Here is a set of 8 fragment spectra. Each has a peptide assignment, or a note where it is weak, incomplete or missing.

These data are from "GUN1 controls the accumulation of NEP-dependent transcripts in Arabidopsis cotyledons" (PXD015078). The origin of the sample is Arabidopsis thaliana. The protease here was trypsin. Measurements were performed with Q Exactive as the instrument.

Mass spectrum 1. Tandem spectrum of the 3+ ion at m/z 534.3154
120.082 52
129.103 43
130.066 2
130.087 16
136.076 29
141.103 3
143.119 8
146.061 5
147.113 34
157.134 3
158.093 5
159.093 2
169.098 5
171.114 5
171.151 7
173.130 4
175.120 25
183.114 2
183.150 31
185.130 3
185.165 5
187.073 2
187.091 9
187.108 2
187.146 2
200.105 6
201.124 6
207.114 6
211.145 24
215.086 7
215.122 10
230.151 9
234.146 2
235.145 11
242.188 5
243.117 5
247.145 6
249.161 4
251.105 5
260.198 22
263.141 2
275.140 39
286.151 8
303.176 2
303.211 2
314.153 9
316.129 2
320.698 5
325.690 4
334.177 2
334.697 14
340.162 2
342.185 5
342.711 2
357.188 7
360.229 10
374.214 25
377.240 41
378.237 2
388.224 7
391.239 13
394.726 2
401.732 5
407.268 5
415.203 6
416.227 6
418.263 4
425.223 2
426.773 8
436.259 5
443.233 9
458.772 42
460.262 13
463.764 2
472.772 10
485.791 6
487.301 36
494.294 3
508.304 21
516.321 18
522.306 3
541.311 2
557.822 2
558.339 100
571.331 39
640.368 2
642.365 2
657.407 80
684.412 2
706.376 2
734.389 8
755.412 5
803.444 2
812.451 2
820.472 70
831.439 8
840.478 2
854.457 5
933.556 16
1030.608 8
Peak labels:
175.120	y1
303.176	y2
374.214	y3
487.301	y4
558.339	y5
657.407	y6
820.472	y7
933.556	y8
1030.608	y9
443.233	b4
571.331	b5
334.697	b6++
391.239	b7++
472.772	b8++
522.306	b9++
557.822	b10++
158.093	y1-NH3
286.151	y2-NH3
357.188	y3-NH3
541.311	y5-NH3
320.698	y6-NH3++
803.444	y7-NH3
458.772	y8-NH3++
243.117	b2-H2O
342.185	b3-H2O
425.223	b4-H2O
325.690	b6-H2O++
463.764	b8-H2O++
143.119	internal VA-CO
157.134	internal AL-CO
171.114	internal VA
183.114	internal VT[Dehydrated]
183.150	internal PL-CO
185.130	internal AL
200.105	internal AQ
211.145	internal PL
235.145	internal YV-CO
263.141	internal YV
334.177	internal YVA
136.076	Imm-Y
Sequence: M[Oxidation]IVT[Dehydrated]KPLYVALAQR, probability 40%
Precursor neutral mass: 1599.924 Da

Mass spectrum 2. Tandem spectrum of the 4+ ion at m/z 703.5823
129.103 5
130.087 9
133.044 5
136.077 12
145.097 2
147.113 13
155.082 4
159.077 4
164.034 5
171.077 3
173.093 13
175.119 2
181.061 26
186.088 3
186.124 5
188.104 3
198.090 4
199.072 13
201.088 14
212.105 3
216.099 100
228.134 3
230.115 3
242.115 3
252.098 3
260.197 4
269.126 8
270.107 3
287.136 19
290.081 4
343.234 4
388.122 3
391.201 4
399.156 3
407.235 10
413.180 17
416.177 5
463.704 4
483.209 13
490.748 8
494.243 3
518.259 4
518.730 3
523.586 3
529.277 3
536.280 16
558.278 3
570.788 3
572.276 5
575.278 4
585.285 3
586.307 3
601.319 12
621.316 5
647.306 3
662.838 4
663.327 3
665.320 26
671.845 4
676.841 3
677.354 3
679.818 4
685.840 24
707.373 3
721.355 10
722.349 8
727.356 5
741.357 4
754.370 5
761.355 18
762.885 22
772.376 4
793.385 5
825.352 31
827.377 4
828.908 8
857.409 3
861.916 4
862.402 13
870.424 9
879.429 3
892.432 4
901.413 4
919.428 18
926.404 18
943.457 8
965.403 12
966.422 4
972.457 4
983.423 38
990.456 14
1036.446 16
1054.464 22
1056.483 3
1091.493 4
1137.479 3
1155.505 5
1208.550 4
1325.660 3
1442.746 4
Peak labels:
147.113	y1
260.197	y2
407.235	y3
536.280	y4
665.320	y5
825.352	y6
413.180	y6++
926.404	y7
463.704	y7++
983.423	y8
1054.464	y9
1155.505	y10
216.099	b2
287.136	b3
416.177	b4
679.818	b12++
793.385	b14++
828.908	b15++
879.429	b16++
943.457	b18++
129.103	y1-H2O
130.087	y1-NH3
343.234	y3-CH4SO
518.259	y4-H2O
601.319	y5-CH4SO
647.306	y5-H2O
761.355	y6-CH4SO
862.402	y7-CH4SO
919.428	y8-CH4SO
965.403	y8-H2O
483.209	y8-H2O++
990.456	y9-CH4SO
1036.446	y9-H2O
518.730	y9-H2O++
1137.479	y10-H2O
1208.550	y11-H2O
198.090	b2-H2O
199.072	b2-NH3
269.126	b3-H2O
270.107	b3-NH3
399.156	b4-NH3
727.356	b13-H2O++
870.424	b16-H2O++
188.104	a2
145.097	internal AT-CO
155.082	internal AT-H2O
159.077	internal TG
173.093	internal AT
186.088	internal NA
201.088	internal AE
212.105	internal TAG-H2O
228.134	internal LN
230.115	internal TAG
290.081	internal C[Carbamidomethyl]E
391.201	internal YLN
133.044	Imm-C(cam)
136.077	Imm-Y
Sequence: SQAETGEIK[Carbamidomethyl]GHYLNATAGTC[Carbamidomethyl]EEM[Oxidation]IK, probability 35%; alternatively SQAETGEIKGH[Carbamidomethyl]YLNATAGTC[Carbamidomethyl]EEM[Oxidation]IK, probability 30%
The site of the modification is ambiguous.
Precursor neutral mass: 2810.300 Da

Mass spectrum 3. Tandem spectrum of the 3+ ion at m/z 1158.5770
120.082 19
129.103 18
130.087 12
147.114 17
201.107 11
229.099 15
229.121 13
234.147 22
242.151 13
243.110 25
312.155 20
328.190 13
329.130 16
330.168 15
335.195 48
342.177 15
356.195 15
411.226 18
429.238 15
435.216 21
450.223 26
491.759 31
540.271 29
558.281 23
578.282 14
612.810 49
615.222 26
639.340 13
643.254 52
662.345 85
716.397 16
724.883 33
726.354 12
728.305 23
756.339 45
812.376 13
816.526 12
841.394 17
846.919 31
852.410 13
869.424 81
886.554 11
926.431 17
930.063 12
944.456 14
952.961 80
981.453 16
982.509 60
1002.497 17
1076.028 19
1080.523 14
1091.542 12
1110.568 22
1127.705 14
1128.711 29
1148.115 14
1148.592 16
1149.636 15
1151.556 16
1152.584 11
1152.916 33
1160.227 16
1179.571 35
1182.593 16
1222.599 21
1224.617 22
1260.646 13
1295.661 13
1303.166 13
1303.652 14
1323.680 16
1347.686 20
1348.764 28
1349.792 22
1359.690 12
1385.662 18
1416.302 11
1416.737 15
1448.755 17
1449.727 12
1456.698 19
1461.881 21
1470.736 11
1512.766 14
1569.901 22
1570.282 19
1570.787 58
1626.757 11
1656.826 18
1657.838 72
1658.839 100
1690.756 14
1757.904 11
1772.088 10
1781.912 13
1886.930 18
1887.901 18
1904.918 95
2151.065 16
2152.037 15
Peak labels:
147.114	y1
234.147	y2
335.195	y3
450.223	y4
578.282	y5
812.376	y7
926.431	y8
1179.571	y11
1448.755	y13
724.883	y13++
846.919	y15++
1904.918	y17
952.961	y17++
1002.497	y18++
2151.065	y19
1076.028	y19++
1182.593	y21++
1303.166	y23++
1359.690	y24++
643.254	b6
756.339	b7
869.424	b8
982.509	b9
1110.568	b10
1224.617	b11
1323.680	b12
1470.736	b13
1781.912	b16
1091.542	b19++
1512.766	b27++
1570.282	b28++
129.103	y1-H2O
130.087	y1-NH3
1887.901	y17-NH3
944.456	y17-NH3++
229.099	b2-H2O
1152.584	p-H2O+++
1152.916	p-NH3+++
242.151	internal LQ
243.110	internal QN
312.155	internal VPD
342.177	internal VQN
356.195	internal LQN
120.082	Imm-F
1570.787	b28++ isotope
Sequence: M[Oxidation]VQNGD[Dehydrated]ILLQNVFVPDEDRLPGVNSFQDTSK, probability 75%
Precursor neutral mass: 3472.709 Da

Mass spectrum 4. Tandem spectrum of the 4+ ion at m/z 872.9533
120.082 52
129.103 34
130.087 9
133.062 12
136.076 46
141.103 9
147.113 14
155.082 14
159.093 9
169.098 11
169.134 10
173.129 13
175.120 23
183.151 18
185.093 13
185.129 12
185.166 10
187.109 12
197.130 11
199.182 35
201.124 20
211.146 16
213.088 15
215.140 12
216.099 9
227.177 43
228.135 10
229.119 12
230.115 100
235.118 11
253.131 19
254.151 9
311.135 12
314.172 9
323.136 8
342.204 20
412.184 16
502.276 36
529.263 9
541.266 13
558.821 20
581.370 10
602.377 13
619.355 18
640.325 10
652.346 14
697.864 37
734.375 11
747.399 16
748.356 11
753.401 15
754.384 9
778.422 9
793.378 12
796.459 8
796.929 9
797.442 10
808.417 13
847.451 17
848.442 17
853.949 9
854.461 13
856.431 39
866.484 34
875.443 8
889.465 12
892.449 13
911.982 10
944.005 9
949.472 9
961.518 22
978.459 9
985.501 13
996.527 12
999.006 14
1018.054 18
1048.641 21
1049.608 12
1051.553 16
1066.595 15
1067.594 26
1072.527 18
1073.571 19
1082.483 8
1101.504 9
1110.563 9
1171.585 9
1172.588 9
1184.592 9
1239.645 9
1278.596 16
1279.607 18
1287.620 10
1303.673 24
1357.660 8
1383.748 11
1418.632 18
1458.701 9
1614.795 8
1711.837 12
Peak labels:
175.120	y1
602.377	y6
848.442	y8
985.501	y9
1072.527	y10
1171.585	y11
1357.660	y13
1458.701	y14
1614.795	y16
1711.837	y17
856.431	y17++
640.325	b6
753.401	b7
866.484	b8
502.276	b9++
558.821	b10++
697.864	b12++
747.399	b13++
796.929	b14++
853.949	b15++
889.465	b16++
228.135	internal GAV
230.115	internal TGA
254.151	internal PGV
314.172	internal DVV
541.266	internal PGVTAD
136.076	Imm-Y
1172.588	y11 isotope
Sequence: M[Oxidation]NPLVS[Dehydrated]LLHLYDVVNAPGVTADVSHMDTGAVVR, probability 75%
Precursor neutral mass: 3487.784 Da

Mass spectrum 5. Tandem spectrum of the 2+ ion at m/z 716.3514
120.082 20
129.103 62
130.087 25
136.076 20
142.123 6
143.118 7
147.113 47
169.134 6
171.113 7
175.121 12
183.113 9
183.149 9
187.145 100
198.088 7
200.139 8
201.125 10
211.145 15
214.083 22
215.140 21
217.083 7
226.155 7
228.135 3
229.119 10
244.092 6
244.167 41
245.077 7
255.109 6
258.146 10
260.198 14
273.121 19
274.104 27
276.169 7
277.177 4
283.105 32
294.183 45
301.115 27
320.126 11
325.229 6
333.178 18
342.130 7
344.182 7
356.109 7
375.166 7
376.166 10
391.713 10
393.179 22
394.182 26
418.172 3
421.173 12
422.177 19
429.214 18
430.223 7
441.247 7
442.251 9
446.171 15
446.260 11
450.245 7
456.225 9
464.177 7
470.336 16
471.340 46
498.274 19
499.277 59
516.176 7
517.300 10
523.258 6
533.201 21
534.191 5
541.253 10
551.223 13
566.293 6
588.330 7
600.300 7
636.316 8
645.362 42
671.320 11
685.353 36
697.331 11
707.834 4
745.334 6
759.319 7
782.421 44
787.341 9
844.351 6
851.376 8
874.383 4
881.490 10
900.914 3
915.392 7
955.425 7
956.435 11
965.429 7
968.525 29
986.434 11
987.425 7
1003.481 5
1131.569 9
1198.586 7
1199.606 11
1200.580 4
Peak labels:
147.113	y1
333.178	y3
446.260	y4
517.300	y5
588.330	y6
645.362	y7
782.421	y8
391.713	y8++
881.490	y9
441.247	y9++
968.525	y10
1131.569	y11
566.293	y11++
214.083	b2
301.115	b3
464.177	b4
787.341	b7
844.351	b8
915.392	b9
986.434	b10
129.103	y1-H2O
130.087	y1-NH3
258.146	y2-H2O
1200.580	y12-H2O
283.105	b3-H2O
446.171	b4-H2O
533.201	b5-H2O
534.191	b5-NH3
541.253	b11-H2O++
273.121	a3
707.834	p-NH3++
136.076	Imm-Y
Sequence: [Formyl]-ANSYSVHGAALGEK, probability 85%
Molecular formula: C61H94N18O22
Precursor mass error: +6.4 ppm
Precursor neutral mass: 1430.688 Da
Residues whose order the peaks leave open: A1-N2, G12-E13

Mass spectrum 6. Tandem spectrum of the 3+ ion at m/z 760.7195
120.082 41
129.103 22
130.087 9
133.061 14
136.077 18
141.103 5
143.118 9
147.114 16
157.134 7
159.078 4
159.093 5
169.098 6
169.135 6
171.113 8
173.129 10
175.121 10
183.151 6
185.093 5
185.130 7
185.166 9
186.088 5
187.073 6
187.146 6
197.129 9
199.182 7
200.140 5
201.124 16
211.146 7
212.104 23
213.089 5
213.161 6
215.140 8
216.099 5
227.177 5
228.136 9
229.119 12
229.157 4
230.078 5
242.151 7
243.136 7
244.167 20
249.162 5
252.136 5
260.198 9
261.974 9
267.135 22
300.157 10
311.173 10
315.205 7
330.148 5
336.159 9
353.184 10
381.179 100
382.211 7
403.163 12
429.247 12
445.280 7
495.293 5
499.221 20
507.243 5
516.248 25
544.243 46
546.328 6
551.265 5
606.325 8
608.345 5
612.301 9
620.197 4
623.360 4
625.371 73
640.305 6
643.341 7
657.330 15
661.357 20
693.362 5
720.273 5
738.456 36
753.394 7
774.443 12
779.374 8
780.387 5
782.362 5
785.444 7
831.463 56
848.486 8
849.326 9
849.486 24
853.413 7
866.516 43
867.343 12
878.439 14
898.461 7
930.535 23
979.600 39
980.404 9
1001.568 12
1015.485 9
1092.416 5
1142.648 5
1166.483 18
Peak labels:
147.114	y1
260.198	y2
445.280	y4
546.328	y5
661.357	y6
774.443	y7
831.463	y8
930.535	y9
1001.568	y10
720.273	b7
867.343	b8
1166.483	b11
129.103	y1-H2O
130.087	y1-NH3
643.341	y6-H2O
849.326	b8-H2O
228.136	internal AVG
300.157	internal IAD
120.082	Imm-F
Sequence: SGETEDTFIADLAVGLS[Formyl]TGQIK, probability 90%
Molecular formula: C98H158N24O38
Precursor mass error: +8.7 ppm
Precursor neutral mass: 2279.137 Da
Residues whose order the peaks leave open: S1-T7, I9-D11, G19-Q20

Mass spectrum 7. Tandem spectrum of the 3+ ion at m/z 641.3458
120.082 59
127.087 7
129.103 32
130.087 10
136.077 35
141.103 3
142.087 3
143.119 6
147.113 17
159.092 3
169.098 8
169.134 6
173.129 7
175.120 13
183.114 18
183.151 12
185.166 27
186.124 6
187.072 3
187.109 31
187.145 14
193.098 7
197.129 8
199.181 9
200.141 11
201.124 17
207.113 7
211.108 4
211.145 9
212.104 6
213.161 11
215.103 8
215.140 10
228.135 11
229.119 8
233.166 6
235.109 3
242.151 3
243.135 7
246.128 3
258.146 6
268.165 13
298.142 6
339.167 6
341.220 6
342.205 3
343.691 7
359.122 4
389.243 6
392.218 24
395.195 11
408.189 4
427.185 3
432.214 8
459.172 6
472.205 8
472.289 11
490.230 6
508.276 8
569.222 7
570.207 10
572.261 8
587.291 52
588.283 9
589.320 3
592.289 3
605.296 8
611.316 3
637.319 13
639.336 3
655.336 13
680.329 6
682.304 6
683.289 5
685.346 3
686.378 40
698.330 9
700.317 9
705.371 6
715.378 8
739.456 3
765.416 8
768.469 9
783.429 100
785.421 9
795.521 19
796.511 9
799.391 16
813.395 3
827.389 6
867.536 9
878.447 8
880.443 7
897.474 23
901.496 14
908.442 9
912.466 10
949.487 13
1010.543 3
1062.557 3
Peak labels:
147.113	y1
389.243	y3
589.320	y5
686.378	y6
343.691	y6++
783.429	y7
392.218	y7++
897.474	y8
1010.543	y9
213.161	b2
341.220	b3
799.391	b7
912.466	b8
129.103	y1-H2O
130.087	y1-NH3
258.146	y2-H2O
765.416	y7-H2O
880.443	y8-NH3
611.316	y11-NH3++
185.166	a2
298.142	internal PAE
342.205	internal IDL
359.122	internal QN[Deamidated]D
395.195	internal PPAE
459.172	internal N[Deamidated]DID
472.205	internal LQN[Deamidated]D
508.276	internal PPAEL
637.319	internal PPAELE
Sequence: VLQN[Deamidated]DIDLLNPPAELEK, probability 90%
Molecular formula: C85H140N20O30
Precursor mass error: +5.8 ppm
Precursor neutral mass: 1921.016 Da
Residues whose order the peaks leave open: V1-L2, N4-D7, A13-E14, L15-E16

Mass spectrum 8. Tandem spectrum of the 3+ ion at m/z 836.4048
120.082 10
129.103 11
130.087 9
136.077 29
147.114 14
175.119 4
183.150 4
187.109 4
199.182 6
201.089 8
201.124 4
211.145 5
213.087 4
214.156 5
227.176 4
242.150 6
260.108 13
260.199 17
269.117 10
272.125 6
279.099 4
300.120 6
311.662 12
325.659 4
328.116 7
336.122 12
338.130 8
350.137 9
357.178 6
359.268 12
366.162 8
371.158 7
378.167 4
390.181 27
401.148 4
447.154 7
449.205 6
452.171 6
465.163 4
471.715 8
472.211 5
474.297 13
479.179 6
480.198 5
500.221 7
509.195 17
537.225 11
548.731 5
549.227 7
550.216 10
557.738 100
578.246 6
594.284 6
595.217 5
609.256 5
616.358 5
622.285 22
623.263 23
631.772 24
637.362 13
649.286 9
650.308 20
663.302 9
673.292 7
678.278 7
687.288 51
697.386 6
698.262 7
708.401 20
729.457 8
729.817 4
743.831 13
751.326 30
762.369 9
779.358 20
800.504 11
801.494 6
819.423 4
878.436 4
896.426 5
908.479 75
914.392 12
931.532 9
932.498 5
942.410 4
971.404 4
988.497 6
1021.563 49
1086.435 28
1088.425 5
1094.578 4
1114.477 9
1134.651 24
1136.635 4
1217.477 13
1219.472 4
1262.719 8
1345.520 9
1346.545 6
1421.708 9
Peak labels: -
Sequence: unknown
Precursor neutral mass: 2506.193 Da